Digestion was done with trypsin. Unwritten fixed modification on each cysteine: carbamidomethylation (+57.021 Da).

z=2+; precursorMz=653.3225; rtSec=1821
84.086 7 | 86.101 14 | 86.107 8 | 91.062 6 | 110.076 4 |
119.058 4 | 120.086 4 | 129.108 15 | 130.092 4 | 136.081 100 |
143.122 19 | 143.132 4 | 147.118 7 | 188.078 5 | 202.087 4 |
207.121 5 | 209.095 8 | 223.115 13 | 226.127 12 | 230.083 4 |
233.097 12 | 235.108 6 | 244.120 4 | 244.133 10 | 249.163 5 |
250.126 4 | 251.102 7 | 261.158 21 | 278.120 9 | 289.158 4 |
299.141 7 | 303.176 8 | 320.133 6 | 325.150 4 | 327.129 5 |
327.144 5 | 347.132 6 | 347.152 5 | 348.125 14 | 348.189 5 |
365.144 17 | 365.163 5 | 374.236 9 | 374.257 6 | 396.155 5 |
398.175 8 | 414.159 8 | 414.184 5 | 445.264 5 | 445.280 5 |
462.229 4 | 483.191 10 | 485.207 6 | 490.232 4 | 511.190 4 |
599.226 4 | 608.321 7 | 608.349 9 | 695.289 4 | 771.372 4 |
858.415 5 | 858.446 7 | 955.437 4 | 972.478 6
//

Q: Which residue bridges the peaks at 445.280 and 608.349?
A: The peaks are 163.069 apart, matching tyrosine (Y) with residue mass 163.063.

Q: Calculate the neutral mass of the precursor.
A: 1304.630 Da, i.e. (m/z − 1.00728) × 2.

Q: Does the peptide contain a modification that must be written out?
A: No modifications to list.

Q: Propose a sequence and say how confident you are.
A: GLYNSYYALNK
Estimated probability: 99%

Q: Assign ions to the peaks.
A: 143.122 a2 | 147.118 y1 | 244.133 y2-NH3 | 261.158 y2 | 374.236 y3 | 445.280 y4 | 608.349 y5 | 858.446 y7 | 955.437 y8-NH3 | 972.478 y8